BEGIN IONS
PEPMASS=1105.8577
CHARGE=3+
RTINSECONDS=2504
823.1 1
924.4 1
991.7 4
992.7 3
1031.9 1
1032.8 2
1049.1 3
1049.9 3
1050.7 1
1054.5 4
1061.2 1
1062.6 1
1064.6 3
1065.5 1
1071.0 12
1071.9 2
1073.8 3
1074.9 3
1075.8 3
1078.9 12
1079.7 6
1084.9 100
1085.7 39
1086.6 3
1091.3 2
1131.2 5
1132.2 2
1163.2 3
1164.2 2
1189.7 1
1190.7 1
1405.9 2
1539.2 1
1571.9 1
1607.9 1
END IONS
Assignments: 991.7 (y8), 1163.2 (b19++), 992.7 (y8 M+1)
Possible peptides:
- VGTRC[+57.0215]C[+57.0215]TKPESERM[+15.9949]PC[+71.0371]TEDYLSLILNR (confidence 35%)
Measured neutral mass: 3314.551 Da

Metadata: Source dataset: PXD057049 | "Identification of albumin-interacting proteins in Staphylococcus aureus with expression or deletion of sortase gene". The sample is from Staphylococcus aureus. Experimental condition: genotype: srtA deletion; treatment: albumin bait; extract: albumin pull-down. Protease for the digest: trypsin. MS2 spectra: CID, acquired on LTQ Orbitrap Elite. The fragment scans are low resolution (about ±0.5 m/z).